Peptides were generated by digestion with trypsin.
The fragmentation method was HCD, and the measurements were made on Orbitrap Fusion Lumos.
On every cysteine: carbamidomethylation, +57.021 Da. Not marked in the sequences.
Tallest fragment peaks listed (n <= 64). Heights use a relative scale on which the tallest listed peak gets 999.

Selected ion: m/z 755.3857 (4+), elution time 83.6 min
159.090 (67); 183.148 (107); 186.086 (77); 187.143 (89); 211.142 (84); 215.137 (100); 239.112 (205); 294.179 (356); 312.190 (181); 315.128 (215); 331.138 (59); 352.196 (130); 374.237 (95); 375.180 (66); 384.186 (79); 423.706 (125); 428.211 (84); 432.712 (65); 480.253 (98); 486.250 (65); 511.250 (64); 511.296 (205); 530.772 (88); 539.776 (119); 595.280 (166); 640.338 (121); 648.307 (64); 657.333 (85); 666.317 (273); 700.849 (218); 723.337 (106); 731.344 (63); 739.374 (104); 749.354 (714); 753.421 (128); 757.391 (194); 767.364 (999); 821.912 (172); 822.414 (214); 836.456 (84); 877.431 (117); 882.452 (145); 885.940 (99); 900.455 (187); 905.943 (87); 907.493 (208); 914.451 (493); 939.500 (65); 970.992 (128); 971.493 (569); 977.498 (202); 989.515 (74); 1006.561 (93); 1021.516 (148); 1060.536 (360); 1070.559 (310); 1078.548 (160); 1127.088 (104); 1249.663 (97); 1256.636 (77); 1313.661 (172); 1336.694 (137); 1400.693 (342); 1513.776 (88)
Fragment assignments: y(3) (374.237) | y(4) (511.296) | y(5) (640.338) | y(6) (753.421) | y(7) (900.455) | y(8) (971.493) | y(8)++ (486.250) | y(9) (1070.559) | y(10) (1256.636) | y(11) (1313.661) | y(11)++ (657.333) | y(12) (1400.693) | y(12)++ (700.849) | y(13) (1513.776) | y(13)++ (757.391) | y(14)++ (821.912) | y(15)++ (885.940) | y(16)++ (914.451) | y(17)++ (970.992) | y(18)++ (1021.516) | b(2) (239.112) | b(3) (352.196) | b(4) (480.253) | b(5) (595.280) | b(6) (666.317) | b(7) (767.364) | b(7)++ (384.186) | b(8)++ (432.712) | b(9) (977.498) | b(10) (1078.548) | b(10)++ (539.776) | y(7)-CH4SO (836.456) | y(7)-H2O (882.452) | y(8)-CH4SO (907.493) | y(9)-CH4SO (1006.561) | y(11)-CH4SO (1249.663) | y(12)-CH4SO (1336.694) | y(15)-NH3++ (877.431) | y(16)-NH3++ (905.943) | y(18)-CH4SO++ (989.515) | b(6)-H2O (648.307) | b(7)-H2O (749.354) | b(7)-H2O++ (375.180) | b(8)-H2O++ (423.706) | b(10)-H2O (1060.536) | b(10)-H2O++ (530.772) | internal PL-CO (183.148) | internal GQ (186.086) | internal LT-CO (187.143) | internal PL (211.142) | internal LT (215.137) | internal TPL-H2O (294.179) | internal TPL (312.190) | internal QDA (315.128) | internal SGW (331.138) | internal LQDA (428.211) | imm W (159.090) | y(14)++ isotope (822.414)
Candidates:
1) THLQDATPLTLGQEISGWVAM[Oxidation]LEHNLK (0.99)
Precursor error: -4.8 ppm
Explained intensity: 95%
Residues whose order the peaks leave open: T1-H2, N25-K27